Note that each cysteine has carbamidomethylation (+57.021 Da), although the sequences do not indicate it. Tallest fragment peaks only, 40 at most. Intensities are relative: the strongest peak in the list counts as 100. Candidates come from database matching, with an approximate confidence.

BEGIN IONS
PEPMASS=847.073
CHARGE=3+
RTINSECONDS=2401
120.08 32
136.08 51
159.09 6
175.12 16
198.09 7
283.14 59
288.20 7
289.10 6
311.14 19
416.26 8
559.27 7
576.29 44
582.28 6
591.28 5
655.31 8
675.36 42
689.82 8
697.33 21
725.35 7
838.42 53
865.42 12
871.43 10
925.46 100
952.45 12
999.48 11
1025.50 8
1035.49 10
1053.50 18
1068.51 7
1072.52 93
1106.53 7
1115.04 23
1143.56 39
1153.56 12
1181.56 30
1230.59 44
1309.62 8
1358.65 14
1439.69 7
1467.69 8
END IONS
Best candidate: YFTERPASTQQSAFSYVCQLR (prob. 99%)
Modifications: only the fixed ones | Chemical formula: C112H167N31O35S | Backbone bonds with an ion: 16 of 20 | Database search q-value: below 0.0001
Fragment annotation: 120.08 -> Imm-F | 136.08 -> Imm-Y | 175.12 -> y(1) | 283.14 -> a(2) | 288.20 -> y(2) | 289.10 -> int(CQ) | 311.14 -> b(2) | 416.26 -> y(3) | 559.27 -> y(4)-NH3 | 576.29 -> y(4) | 582.28 -> b(10)-H2O²⁺ | 591.28 -> b(10)²⁺ | 655.31 -> b(11)²⁺ | 675.36 -> y(5) | 689.82 -> b(12)-H2O²⁺ | 697.33 -> b(5) | 725.35 -> b(13)-H2O²⁺ | 838.42 -> y(6) | 865.42 -> b(7) | 925.46 -> y(7) | 952.45 -> b(8) | 1025.50 -> a(9) | 1035.49 -> b(9)-H2O | 1053.50 -> b(9) | 1072.52 -> y(8) | 1106.53 -> y(19)-NH3²⁺ | 1115.04 -> y(19)²⁺ | 1143.56 -> y(9) | 1153.56 -> a(10) | 1181.56 -> b(10) | 1230.59 -> y(10) | 1309.62 -> b(11) | 1358.65 -> y(11) | 1439.69 -> a(13) | 1467.69 -> b(13)

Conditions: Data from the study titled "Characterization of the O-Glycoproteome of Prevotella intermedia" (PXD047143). The sample was sourced from Prevotella intermedia ATCC 25611 = DSM 20706. Experimental condition: strain: ATCC 25611. Digest: trypsin. The instrument used was Orbitrap Fusion Lumos.